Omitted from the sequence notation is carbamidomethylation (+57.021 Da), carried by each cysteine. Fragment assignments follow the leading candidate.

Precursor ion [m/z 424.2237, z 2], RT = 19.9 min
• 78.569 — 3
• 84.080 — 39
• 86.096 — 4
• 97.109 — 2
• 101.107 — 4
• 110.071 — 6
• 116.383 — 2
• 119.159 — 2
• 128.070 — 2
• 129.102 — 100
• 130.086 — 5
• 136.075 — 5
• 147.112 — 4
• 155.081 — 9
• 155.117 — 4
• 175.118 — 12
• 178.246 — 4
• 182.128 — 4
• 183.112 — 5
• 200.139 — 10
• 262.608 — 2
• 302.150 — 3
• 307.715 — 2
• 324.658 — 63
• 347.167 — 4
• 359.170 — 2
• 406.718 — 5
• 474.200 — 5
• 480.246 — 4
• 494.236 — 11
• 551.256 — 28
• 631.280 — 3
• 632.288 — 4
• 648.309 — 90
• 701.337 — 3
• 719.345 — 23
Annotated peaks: y1 (175.118); y3 (347.167); y4 (494.236); y5 (551.256); y6 (648.309); y6++ (324.658); y7 (719.345); b2 (200.139); y6-NH3 (631.280); y7-H2O (701.337); b2-H2O (182.128); b2-NH3 (183.112); a1 (101.107); int. PG (155.081); int. PGF (302.150); int. PGFG (359.170); int. PGFGD (474.200); K-NH3 immonium (84.080)
Potential peptides:
1) KAPGFGDR (almost certain, 99%)
PTMs: none; Molecular formula: C37H58N12O11; Monoisotopic mass: 846.4348 Da; Error: -2.3 ppm; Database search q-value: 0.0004; Measured neutral mass: 846.433 Da

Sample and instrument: Sample source (organism): Prevotella intermedia ATCC 25611 = DSM 20706. Experimental condition: strain: ATCC 25611; medium: brain-heart infusion and tryptic soy broth with hemin, vitamin K and cysteine; time: 24 h growth. Digestion enzyme: trypsin. Recorded with HCD fragmentation (instrument: Orbitrap Fusion Lumos).